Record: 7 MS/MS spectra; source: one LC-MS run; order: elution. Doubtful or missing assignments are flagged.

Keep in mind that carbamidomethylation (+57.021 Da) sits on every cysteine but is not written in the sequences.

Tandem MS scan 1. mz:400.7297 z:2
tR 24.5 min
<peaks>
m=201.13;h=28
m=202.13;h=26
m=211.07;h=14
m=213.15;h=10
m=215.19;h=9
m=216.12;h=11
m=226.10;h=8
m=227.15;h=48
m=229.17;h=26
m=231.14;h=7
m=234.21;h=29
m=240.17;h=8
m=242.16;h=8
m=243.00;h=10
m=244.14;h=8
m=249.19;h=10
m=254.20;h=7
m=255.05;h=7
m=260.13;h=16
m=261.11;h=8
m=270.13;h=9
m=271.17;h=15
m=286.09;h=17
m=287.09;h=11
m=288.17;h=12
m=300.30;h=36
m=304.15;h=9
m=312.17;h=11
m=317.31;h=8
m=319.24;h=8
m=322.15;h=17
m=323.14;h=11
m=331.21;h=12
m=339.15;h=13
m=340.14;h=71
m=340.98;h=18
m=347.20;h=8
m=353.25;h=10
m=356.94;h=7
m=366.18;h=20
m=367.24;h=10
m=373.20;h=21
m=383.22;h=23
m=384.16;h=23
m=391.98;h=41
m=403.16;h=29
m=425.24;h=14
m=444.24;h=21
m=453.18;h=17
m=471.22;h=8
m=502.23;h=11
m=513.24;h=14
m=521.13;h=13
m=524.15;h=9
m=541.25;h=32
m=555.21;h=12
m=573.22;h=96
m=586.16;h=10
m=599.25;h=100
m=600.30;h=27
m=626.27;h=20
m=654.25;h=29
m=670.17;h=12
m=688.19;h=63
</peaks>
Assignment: SNPELLK
How sure: 0.95
Next best: n/a
Monoisotopic mass: 799.4440 Da
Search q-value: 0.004
Fragment assignments: {"260.13": "y2", "373.20": "y3", "502.23": "y4", "599.25": "y5", "300.30": "y5^2", "541.25": "b5", "654.25": "b6", "242.16": "y2-18", "524.15": "b5-17", "271.17": "a3", "391.98": "precursor-18^2", "600.30": "y5 iso1"}

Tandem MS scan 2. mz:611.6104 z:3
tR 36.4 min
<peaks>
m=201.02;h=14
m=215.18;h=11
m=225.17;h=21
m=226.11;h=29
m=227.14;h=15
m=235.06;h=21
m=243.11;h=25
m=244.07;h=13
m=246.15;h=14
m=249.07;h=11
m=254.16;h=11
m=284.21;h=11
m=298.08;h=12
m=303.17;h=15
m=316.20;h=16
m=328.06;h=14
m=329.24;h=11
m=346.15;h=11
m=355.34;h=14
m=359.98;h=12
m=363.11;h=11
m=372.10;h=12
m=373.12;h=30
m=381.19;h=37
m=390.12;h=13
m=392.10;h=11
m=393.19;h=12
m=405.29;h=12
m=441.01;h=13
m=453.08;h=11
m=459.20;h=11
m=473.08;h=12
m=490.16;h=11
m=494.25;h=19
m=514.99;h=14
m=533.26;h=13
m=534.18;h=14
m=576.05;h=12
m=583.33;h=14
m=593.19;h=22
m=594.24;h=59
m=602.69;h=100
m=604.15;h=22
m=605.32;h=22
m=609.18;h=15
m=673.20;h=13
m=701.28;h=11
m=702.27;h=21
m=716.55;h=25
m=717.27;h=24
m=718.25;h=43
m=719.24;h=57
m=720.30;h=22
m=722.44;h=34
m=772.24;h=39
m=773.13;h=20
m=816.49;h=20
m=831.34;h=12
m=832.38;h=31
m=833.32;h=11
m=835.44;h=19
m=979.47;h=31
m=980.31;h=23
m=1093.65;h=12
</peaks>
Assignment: unidentified

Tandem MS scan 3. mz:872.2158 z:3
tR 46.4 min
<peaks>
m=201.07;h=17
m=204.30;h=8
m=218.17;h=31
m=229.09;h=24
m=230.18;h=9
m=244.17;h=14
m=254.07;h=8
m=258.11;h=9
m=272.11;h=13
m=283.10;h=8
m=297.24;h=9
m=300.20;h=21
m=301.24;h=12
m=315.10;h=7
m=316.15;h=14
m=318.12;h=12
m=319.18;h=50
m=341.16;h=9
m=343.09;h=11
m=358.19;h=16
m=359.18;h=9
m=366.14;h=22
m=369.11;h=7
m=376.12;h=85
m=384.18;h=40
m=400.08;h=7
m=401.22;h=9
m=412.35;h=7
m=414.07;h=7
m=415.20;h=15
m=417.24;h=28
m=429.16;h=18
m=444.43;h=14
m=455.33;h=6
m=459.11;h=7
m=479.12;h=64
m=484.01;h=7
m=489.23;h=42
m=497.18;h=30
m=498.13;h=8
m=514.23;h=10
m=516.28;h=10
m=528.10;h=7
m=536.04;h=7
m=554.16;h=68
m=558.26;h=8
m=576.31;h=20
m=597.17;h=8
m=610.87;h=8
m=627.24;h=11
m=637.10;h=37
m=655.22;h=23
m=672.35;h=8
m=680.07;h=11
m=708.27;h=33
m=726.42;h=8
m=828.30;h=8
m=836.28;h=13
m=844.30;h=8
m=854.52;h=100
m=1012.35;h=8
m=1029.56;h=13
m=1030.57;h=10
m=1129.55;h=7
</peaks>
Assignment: unknown

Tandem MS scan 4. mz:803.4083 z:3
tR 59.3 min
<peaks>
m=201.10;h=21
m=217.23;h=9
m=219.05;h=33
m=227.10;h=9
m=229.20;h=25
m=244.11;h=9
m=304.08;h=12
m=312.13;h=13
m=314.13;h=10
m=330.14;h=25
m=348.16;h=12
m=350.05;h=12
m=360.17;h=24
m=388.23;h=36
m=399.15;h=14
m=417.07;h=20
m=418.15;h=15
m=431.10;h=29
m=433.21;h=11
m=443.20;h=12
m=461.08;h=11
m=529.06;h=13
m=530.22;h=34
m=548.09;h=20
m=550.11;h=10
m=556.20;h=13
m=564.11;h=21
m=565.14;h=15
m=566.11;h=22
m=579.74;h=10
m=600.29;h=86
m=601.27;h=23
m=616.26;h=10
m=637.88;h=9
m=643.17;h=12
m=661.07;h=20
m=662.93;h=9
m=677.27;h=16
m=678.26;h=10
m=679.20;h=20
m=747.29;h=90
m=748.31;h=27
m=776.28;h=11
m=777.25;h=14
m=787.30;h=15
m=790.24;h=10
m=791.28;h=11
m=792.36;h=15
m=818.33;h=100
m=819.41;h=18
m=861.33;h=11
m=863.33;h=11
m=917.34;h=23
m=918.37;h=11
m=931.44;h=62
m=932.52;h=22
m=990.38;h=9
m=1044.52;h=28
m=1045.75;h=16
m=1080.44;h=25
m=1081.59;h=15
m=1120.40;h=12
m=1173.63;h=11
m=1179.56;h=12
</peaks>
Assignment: VWFTELLEPGTSICNLAACVK
How sure: 0.40
Next best: DTISEGSLLRDSEEVTIQWTK picked at isotope +1 (0.05); anything else (0.55)
More than one peptide fits the precursor and some of the fragments.
Fragment assignments (first sequence): {"548.09": "y5", "433.21": "b3", "776.28": "b6", "931.44": "b16^2", "229.20": "y2-17", "530.22": "y5-18", "917.34": "y8-18", "388.23": "y3-18 or y7^2", "918.37": "y8-18 iso1"}

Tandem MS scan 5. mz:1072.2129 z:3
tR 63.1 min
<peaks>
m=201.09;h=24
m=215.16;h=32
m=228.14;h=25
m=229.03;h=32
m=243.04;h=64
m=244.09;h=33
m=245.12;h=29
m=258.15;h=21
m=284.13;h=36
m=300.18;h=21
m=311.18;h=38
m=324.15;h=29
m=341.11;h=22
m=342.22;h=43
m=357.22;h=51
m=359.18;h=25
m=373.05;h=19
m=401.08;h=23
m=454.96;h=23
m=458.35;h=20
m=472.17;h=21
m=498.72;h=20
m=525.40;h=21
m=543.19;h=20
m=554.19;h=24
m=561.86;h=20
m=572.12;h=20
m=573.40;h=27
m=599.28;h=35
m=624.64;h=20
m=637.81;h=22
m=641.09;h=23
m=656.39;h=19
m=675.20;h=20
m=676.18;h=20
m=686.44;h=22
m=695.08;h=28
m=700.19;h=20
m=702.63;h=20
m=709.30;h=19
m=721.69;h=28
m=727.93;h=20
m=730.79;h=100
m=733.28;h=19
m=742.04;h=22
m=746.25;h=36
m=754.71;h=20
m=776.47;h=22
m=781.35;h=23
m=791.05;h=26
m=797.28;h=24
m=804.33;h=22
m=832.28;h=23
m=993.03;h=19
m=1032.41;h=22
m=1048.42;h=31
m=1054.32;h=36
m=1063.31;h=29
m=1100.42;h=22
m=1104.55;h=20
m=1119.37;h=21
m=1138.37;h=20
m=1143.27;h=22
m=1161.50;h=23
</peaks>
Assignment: no confident match

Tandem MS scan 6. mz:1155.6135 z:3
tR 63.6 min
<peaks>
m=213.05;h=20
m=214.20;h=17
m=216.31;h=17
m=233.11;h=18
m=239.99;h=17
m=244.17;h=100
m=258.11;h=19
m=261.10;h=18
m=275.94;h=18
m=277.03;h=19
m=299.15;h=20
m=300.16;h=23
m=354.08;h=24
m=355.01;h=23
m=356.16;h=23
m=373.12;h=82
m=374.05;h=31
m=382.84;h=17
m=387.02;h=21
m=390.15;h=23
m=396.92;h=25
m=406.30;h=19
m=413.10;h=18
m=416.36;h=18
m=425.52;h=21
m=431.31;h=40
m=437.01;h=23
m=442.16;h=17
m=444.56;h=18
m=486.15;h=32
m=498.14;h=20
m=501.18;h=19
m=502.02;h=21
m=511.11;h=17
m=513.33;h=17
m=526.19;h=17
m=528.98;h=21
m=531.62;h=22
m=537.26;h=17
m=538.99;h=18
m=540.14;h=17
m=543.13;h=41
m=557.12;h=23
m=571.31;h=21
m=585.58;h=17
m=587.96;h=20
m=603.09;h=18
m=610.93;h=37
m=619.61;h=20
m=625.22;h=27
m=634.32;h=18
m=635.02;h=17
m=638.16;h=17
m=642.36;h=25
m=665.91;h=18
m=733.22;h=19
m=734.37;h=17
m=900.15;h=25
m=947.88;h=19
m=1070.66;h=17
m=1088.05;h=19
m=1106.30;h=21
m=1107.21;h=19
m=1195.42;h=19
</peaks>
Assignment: not identified

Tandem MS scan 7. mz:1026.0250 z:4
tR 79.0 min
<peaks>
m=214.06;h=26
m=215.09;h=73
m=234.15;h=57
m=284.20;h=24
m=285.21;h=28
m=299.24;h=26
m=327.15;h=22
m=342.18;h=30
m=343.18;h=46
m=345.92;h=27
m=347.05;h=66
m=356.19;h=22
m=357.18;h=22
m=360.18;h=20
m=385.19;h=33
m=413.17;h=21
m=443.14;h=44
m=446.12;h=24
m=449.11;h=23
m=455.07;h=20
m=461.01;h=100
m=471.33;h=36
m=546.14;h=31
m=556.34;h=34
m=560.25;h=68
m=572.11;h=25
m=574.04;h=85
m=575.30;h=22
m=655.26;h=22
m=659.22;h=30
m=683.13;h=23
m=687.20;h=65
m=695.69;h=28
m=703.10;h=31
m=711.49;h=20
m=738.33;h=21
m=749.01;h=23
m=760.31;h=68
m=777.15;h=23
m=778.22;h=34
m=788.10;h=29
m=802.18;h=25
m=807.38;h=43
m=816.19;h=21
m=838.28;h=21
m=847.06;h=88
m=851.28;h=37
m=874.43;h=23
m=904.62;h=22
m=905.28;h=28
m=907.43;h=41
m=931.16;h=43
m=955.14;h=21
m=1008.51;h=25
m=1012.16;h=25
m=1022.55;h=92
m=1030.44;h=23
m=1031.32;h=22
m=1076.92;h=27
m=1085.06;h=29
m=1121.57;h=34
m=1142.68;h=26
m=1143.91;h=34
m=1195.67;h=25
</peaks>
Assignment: GVGVGLYDVGKDTVTGIWDFITDPGETLSALGNAAMHPVK
How sure: 0.90
Next best: n/a
Monoisotopic mass: 4100.0565 Da
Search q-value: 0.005
Fragment assignments: {"343.18": "y3", "1195.67": "y12", "847.06": "y17^2", "904.62": "y18^2", "955.14": "y19^2", "1085.06": "y21^2", "214.06": "b3", "285.21": "a4", "1142.68": "y22^2 or b12-18"}

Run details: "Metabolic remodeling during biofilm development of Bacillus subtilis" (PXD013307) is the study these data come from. The analysed material came from Bacillus subtilis subsp. subtilis NCIB 3610 = ATCC 6051 = DSM 10. Recorded for this sample: strain: NCIB 3610; material: pellicle biofilm cells; time: 32 h. Peptides were generated by digestion with trypsin. Fragmentation used: HCD. Fragments were measured at unit resolution, so match them within 0.5 m/z.